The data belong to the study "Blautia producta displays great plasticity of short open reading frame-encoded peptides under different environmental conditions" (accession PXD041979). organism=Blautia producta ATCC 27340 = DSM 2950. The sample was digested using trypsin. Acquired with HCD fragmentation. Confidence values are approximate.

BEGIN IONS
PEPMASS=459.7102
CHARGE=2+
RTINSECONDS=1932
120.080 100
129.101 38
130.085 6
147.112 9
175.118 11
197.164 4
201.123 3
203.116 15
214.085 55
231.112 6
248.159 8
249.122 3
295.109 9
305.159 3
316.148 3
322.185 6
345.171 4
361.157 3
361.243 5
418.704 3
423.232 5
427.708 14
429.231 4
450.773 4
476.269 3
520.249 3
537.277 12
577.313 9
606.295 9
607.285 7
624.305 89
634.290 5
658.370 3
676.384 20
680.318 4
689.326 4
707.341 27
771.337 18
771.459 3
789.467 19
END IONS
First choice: FM(ox)SNTFR
Match probability: 99%
PTMs: oxidation on M2
Monoisotopic mass: 917.4065 Da
Share of listed intensity explained: 58%
Bond coverage: 6 of 6
Organism: Blautia producta
Residues whose order the peaks leave open: none
Marked peaks: 120.080 imm(F), 175.118 y1, 231.112 b2-CH4SO, 249.122 TF internal, 295.109 b2, 305.159 y2-NH3, 322.185 y2, 423.232 y3, 427.708 parent-CH4SO^2+, 520.249 y4-NH3, 537.277 y4, 606.295 y5-H2O, 607.285 y5-NH3, 624.305 y5, 707.341 y6-CH4SO, 771.337 y6